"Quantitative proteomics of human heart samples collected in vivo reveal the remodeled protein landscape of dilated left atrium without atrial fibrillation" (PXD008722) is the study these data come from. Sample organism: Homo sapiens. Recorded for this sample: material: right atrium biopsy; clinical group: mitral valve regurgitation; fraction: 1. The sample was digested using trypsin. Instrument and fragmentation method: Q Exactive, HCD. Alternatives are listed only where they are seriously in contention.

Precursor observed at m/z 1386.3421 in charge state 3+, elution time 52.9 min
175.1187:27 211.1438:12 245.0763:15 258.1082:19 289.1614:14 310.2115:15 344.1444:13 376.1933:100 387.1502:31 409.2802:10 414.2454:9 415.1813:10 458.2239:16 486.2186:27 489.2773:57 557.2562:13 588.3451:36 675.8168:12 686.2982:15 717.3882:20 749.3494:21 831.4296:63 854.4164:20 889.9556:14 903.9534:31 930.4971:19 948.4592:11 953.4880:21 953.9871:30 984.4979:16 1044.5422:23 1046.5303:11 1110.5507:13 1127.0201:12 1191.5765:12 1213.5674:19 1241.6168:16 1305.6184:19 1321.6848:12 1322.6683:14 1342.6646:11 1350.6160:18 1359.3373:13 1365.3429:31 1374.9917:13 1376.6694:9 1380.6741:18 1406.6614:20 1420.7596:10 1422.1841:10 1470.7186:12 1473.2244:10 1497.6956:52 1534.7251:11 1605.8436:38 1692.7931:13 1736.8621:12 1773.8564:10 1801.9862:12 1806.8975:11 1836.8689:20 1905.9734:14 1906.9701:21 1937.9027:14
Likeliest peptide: AADEVAEGKLNDHFPLVVWQTGSGTQTNM[Oxidation]NVNEVISNR
P(correct): 99%
Modifications: oxidation on M29
Formula: C177H278N52O62S
Precursor mass error: +3.0 ppm
Bonds covered: 28 of 37
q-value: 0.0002
Source protein: Fumarate hydratase, mitochondrial (FH, P07954)
Protein's organism: Homo sapiens
Precursor neutral mass: 4156.004 Da
Order not shown by the fragments: A1-D3, G8-L10, N11-D12, P15-L16, T21-S23, G24-T25
Assignments:
  376.1933 y3
  831.4296 y7
  489.2773 y4
  1497.6956 b14
  588.3451 y5
  903.9534 b17²⁺
  387.1502 b4
  953.9871 b18²⁺+i
  486.2186 b5
  175.1187 y1
  1044.5422 y9
  953.4880 b18²⁺
  749.3494 b14²⁺
  1906.9701 b18+i
  854.4164 b16²⁺
  717.3882 y6
  1406.6614 y12
  1305.6184 y11
  258.1082 b3
  930.4971 y8
  1213.5674 b12
  1350.6160 b13
  984.4979 b10
  458.2239 a5
  1241.6168 y11-CH4SO
  310.2115 int. PLV
  245.0763 int. DE
  686.2982 b7
  1905.9734 b18
  1937.9027 y18
  289.1614 y2
  1110.5507 b20²⁺
  557.2562 b6
  1692.7931 y15
  344.1444 int. DEV
  1470.7186 y13-CH4SO
  1191.5765 y10
  211.1438 int. PL
  675.8168 b13²⁺
  1046.5303 b19²⁺
  1534.7251 y13
  1806.8975 b17
  1342.6646 y12-CH4SO
  409.2802 int. PLVV
  415.1813 int. ADEV